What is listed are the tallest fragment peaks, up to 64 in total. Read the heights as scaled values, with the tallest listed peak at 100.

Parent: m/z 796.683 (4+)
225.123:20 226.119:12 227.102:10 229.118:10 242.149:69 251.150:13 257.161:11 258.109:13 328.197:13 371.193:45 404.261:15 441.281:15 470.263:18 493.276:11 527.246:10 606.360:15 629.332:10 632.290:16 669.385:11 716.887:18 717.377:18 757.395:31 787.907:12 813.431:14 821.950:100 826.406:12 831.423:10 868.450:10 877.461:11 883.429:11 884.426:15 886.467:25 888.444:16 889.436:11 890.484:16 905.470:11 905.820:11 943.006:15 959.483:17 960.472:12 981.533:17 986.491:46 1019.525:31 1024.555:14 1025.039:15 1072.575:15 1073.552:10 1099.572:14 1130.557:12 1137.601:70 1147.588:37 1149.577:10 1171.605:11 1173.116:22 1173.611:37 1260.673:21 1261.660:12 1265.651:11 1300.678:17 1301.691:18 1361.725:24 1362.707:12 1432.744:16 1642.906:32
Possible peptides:
  LQEVIAGKAPEYLEPLATLQENMQIRTK - 99%
Identified fragments: y3 (404.261) | y7 (890.484) | y8 (1019.525) | y9 (1147.588) | y10 (1260.673) | y11 (1361.725) | y12 (1432.744) | y12²⁺ (716.887) | y14 (1642.906) | y14²⁺ (821.950) | y15²⁺ (886.467) | y16²⁺ (943.006) | y17²⁺ (1024.555) | y19²⁺ (1137.601) | y20²⁺ (1173.116) | y22²⁺ (1265.651) | y26³⁺ (981.533) | b2 (242.149) | b3 (371.193) | b4 (470.263) | y9-NH3 (1130.557) | y14-NH3²⁺ (813.431) | y15-H2O²⁺ (877.461) | b2-NH3 (225.123) | b23-NH3²⁺ (1261.660) | int. PE (227.102) | int. EV (229.118) | int. AGK (257.161) | int. QE (258.109) | int. AGKA (328.197) | int. PEYLE (632.290) | y20²⁺+i (1173.611)

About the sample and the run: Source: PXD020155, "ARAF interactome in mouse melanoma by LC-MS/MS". The sample under study is from Mus musculus. Sample conditions: strain: NRAS-mutated mouse melanoma cells; material: cultured melanoma cells; medium: HAM F-12 with 10% fetal bovine serum; extract: anti-ARAF immunoprecipitation, on-bead tryptic digest. The peptides come from proteins digested with trypsin. Fragmentation by HCD; spectra measured on Q Exactive HF-X.